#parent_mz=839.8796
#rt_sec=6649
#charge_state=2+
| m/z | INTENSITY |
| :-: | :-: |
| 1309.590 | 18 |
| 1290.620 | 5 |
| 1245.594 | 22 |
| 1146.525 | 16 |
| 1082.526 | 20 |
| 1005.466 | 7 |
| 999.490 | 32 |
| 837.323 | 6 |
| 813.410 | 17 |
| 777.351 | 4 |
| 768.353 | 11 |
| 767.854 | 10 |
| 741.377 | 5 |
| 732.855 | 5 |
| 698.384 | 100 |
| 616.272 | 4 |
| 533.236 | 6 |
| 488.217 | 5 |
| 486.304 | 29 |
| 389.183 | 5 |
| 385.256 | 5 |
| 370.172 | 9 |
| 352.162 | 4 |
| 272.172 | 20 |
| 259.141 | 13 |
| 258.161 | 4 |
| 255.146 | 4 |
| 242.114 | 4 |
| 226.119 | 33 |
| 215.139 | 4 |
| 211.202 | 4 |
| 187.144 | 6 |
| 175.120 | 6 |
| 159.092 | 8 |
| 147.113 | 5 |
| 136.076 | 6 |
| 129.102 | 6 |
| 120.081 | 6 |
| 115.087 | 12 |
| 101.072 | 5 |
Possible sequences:
- SGPQYM(ox)WDPDTLPR (99%)
Chemical formula: C74H107N19O24S; Explained intensity: 84%; Cleavages seen: 11 of 13; Protein match: Gasdermin-A (GSDMA, Q96QA5); Species: Homo sapiens; Observed mass: 1677.745 Da
Interpreted peaks: y1 +R = 175.120, y2 +P = 272.172, y3 +L = 385.256, y4 +T = 486.304, y6 +PD = 698.384, y7 +D = 813.410, y8 +W = 999.490, y9 +M(ox) = 1146.525, y10 +Y = 1309.590, y12++ +PQ = 767.854, b3 +SGP = 242.114, b4 +Q = 370.172, b5 +Y = 533.236, y2-NH3 = 255.146, y9-CH4SO = 1082.526, y10-CH4SO = 1245.594, b4-H2O = 352.162, b6-CH4SO = 616.272, internal-TL-CO = 187.144, internal-TL = 215.139, internal-PQ = 226.119, internal-PQY = 389.183, internal-PQYM(ox)WD = 837.323, immonium Q = 101.072, immonium Y = 136.076, immonium W = 159.092, y12++ isotope = 768.353

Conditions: The sample material stems from Homo sapiens. Sample details: material: stimulated saliva; extract: LysC and trypsin digest; method: nano-LC C18 reversed phase, Q Exactive HF, top12 DDA HCD. The protease here was trypsin. Fragmentation = HCD.